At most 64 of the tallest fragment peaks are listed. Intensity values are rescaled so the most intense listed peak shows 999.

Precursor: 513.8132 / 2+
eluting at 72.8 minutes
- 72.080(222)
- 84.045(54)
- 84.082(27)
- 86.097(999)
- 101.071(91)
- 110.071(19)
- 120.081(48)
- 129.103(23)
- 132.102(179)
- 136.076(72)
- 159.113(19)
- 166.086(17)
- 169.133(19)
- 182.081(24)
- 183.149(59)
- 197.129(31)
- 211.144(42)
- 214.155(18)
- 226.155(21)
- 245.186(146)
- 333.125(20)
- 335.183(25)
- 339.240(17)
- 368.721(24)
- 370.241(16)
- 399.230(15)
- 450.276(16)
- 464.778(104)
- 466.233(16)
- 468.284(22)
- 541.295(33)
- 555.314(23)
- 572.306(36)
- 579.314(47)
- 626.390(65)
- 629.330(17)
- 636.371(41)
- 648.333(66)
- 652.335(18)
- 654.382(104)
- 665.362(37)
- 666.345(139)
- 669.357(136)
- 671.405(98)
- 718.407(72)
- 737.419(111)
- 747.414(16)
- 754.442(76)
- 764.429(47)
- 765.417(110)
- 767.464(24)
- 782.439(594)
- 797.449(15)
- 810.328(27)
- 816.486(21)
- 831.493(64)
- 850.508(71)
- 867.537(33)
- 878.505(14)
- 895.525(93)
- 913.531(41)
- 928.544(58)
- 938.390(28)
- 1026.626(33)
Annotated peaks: y(1) 132.102 | y(2) 245.186 | y(7) 816.486 | y(8) 913.531 | b(2) 211.144 | b(3) 339.240 | b(4) 468.284 | b(5) 555.314 | b(6) 654.382 | b(7) 782.439 | b(8) 895.525 | b(4)-H2O 450.276 | b(6)-H2O 636.371 | b(7)-H2O 764.429 | b(7)-NH3 765.417 | b(8)-NH3 878.505 | a(2) 183.149 | a(6) 626.390 | a(7) 754.442 | a(8) 867.537 | prec 1026.626 | internal PK 226.155 | internal PKESV 541.295 | internal PKESVQ 669.357 | imm. V 72.080 | imm. E-H2O 84.045 | imm. K-NH3 84.082 | imm. L/I 86.097 | imm. Q 101.071
Assignment: LPKESVQIL
Assignment confidence: confident
Other possibilities: none
Elemental formula: C47H83N11O14 | Theoretical neutral mass: 1025.6121 Da | Precursor error: -0.2 ppm | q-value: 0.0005 | Taxon: Homo sapiens | Stretches of unproven order: none

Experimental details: Sampled organism(s): Homo sapiens. Conditions of this sample: extract: MHC class I immunoprecipitated peptides. Was there a digestion step? No, the peptides were measured without protease treatment. MS instrument: orbitrap.